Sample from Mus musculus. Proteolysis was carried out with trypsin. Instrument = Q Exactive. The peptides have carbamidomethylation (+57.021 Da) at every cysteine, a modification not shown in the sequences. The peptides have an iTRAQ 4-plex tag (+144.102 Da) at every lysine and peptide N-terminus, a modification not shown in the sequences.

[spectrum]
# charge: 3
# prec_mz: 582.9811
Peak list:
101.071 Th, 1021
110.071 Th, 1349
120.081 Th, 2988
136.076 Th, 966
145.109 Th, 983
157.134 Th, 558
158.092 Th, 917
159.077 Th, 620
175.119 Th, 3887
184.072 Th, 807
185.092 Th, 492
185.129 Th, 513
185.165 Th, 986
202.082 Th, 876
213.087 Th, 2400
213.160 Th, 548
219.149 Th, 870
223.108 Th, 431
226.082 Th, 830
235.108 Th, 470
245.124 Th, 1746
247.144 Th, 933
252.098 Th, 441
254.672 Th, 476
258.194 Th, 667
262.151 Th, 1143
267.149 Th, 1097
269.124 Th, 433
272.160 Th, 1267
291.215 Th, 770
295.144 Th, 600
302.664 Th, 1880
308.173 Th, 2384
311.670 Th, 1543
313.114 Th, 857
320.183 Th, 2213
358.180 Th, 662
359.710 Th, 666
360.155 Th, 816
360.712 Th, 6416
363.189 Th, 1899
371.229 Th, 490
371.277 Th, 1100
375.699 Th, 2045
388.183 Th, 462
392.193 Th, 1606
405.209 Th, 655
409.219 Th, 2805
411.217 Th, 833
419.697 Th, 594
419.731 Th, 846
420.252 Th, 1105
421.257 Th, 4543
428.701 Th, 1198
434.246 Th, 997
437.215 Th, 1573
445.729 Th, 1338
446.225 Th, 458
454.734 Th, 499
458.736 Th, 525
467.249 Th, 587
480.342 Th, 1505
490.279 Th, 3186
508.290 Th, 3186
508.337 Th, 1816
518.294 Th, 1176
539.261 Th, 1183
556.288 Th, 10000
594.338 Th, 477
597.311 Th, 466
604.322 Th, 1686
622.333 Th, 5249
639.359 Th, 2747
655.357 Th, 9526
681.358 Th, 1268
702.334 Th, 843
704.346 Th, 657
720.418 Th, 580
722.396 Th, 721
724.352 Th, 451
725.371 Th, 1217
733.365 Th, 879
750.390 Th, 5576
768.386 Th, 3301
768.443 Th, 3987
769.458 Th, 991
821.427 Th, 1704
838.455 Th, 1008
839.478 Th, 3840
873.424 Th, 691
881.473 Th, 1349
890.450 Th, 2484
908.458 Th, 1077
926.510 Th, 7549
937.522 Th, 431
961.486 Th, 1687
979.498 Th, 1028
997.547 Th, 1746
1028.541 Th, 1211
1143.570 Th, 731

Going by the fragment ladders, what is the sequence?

At charge 3+, a precursor m/z of 582.9811 gives a neutral mass of 1745.921 Da.

Series: y; read from: C-terminus; start: water plus a proton (19.018):
y1 175.119: +156.101 = R
y2 262.151: +87.032 = S
y3 409.219: +147.068 = F
y4 556.288: +147.069 = F
y5 655.357: +99.069 = V
y6 768.443: +113.086 = L/I
y7 839.478: +71.035 = A
y8 926.510: +87.032 = S
y9 997.547: +71.037 = A
Remaining mass between the last y ion and MH+: 749.38 = unidentified residues

The b series is read from the N-terminus and starts from a proton (1.007):
b1 308.173: +307.166 = Y with the terminal +144.10
b2 421.257: +113.084 = L/I
b3 508.290: +87.033 = S
b4 622.333: +114.043 = N
b5 750.390: +128.057 = Q
b6 821.427: +71.037 = A
b7 908.458: +87.031 = S
b8 979.498: +71.040 = A

The peptide assignment is YLSNQASALVFFSR, for which the calculated mass is 1745.922 Da. These steps cannot tell L from I.

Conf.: 0.99
Identified fragments:
175.119	y_1
262.151	y_2
409.219	y_3
556.288	y_4
655.357	y_5
768.443	y_6
839.478	y_7
926.510	y_8
997.547	y_9
308.173	b_1
421.257	b_2
508.290	b_3
622.333	b_4
750.390	b_5
821.427	b_6
908.458	b_7
979.498	b_8
158.092	y_1-NH3
245.124	y_2-NH3
392.193	y_3-NH3
539.261	y_4-NH3
490.279	b_3-H2O
604.322	b_4-H2O
733.365	b_5-NH3
890.450	b_7-H2O
961.486	b_8-H2O
594.338	a_4
722.396	a_5
157.134	int AL-CO
159.077	int AS
184.072	int SN-H2O
185.129	int AL
185.165	int LV-CO
202.082	int SN
213.160	int LV
219.149	int VF-CO
235.108	int FS
247.144	int VF
267.149	int FF-CO
272.160	int SAL
295.144	int FF
371.229	int SALV
101.071	imm. Q
120.081	imm. F
136.076	imm. Y
145.109	intact tag